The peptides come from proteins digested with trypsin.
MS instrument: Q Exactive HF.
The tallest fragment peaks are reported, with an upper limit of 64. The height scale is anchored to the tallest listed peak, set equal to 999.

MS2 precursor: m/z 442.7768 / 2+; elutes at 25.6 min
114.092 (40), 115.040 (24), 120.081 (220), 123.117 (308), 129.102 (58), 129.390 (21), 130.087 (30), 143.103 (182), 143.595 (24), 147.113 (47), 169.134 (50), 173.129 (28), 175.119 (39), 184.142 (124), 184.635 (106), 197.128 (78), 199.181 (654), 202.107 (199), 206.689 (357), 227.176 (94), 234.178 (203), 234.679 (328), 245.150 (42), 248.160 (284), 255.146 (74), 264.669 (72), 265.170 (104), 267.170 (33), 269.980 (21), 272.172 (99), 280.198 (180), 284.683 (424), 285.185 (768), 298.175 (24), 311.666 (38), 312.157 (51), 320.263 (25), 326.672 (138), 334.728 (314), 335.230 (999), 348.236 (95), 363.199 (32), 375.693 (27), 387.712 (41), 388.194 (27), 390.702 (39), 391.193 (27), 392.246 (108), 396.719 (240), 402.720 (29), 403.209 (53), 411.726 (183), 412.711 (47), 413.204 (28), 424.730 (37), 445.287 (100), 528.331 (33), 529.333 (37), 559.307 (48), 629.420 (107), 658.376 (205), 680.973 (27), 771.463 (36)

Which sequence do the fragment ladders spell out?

With m/z 442.7768 and charge 2+, the precursor has a neutral mass of 883.539 Da.

y series, read from the C-terminus, beginning at water plus a proton (19.018):
y1 147.113: +128.095 = K
y2 248.160: +101.047 = T
y 559.307: +311.147 = an open gap
y 658.376: +99.069 = V
y 771.463: +113.087 = L/I
Mass difference, last y ion to MH+: 113.08 = L/I

Partial sequence: LLV<gap 311.147>TK. L stands for leucine or isoleucine, which have the same mass.

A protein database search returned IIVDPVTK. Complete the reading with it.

DPV weighs 311.148, for the gap of 311.147.
Whole peptide: calculated 883.538 Da, measured 883.539.

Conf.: 0.98
Assignments:
- y1-H2O, 129.102
- y1-NH3, 130.087
- y1, 147.113
- a2, 199.181
- b2, 227.176
- y2, 248.160
- y5, 559.307
- y6, 658.376
- y7, 771.463